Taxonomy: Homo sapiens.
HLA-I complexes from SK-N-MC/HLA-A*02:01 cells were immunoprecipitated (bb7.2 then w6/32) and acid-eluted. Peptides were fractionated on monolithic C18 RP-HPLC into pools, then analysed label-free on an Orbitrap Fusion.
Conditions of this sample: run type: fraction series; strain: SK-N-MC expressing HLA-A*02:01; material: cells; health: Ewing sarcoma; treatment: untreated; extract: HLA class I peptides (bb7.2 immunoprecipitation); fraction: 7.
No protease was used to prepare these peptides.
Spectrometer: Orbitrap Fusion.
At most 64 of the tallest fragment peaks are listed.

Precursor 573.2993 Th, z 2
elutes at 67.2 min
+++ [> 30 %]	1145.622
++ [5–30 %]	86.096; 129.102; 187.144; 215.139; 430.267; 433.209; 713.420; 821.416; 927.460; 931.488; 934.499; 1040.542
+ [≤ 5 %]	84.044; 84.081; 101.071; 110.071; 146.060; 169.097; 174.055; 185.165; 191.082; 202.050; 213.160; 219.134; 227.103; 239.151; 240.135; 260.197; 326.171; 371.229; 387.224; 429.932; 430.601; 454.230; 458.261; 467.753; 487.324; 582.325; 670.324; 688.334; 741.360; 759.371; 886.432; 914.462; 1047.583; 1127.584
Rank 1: MLQESVAPALS
Confidence: 90%
Molecular formula: C49H84N12O17S | Calculated mass: 1144.5798 Da | Precursor error: +3.7 ppm | Bonds covered: 4 of 10 | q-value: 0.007 | Source protein: Potassium voltage-gated channel subfamily E member 4 (KCNE4, Q8WWG9)
Peak assignments: L/I immonium (86.096), b9 (927.460), b10 (1040.542), b7 (759.371), y4 (387.224), y5 (458.261), b6 (688.334), b6-H2O (670.324), Q immonium (101.071), b7-H2O (741.360), E-H2O immonium (84.044), y2 (219.134)